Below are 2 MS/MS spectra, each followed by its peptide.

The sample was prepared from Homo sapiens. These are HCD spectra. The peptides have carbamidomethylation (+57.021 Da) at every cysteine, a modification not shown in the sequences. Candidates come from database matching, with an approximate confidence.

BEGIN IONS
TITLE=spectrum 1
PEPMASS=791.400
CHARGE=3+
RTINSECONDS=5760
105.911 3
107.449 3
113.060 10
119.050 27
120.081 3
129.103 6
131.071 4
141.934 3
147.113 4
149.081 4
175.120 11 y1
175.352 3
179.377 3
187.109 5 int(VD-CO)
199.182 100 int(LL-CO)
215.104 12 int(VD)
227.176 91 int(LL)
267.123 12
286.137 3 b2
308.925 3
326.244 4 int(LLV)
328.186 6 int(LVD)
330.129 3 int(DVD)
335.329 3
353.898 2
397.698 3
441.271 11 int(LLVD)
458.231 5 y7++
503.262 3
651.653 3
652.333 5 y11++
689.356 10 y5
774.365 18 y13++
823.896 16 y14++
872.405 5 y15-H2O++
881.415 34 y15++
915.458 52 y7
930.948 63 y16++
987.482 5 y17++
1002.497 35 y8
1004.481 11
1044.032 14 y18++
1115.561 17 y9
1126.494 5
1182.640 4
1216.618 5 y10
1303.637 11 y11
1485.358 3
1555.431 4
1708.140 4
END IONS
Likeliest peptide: [Acetyl]-DKLLVDVDESTLSPEEQKER
How sure: 0.98
Modifications: acetylation on the N-terminus | Monoisotopic mass: 2371.1755 Da

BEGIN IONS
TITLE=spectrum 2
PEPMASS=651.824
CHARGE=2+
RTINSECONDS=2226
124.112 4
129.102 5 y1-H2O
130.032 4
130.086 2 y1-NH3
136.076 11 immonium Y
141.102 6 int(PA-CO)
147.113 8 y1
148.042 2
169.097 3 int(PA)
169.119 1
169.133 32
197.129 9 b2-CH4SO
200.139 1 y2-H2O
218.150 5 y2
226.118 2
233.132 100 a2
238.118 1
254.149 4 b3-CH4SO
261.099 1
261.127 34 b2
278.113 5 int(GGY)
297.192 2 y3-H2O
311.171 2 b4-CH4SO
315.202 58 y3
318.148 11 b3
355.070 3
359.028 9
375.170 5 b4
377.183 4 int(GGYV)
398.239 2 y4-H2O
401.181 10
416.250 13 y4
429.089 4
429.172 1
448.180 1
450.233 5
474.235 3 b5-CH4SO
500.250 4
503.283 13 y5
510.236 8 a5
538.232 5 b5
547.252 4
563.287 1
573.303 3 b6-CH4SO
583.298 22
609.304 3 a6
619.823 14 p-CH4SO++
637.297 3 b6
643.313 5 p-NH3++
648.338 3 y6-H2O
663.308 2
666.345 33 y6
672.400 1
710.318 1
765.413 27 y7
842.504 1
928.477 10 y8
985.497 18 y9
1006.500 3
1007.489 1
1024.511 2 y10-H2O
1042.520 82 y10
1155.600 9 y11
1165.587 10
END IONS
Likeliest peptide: M[Oxidation]LGGYVYSTPAK
How sure: 0.99
Modifications: oxidation on M1 | Monoisotopic mass: 1301.6326 Da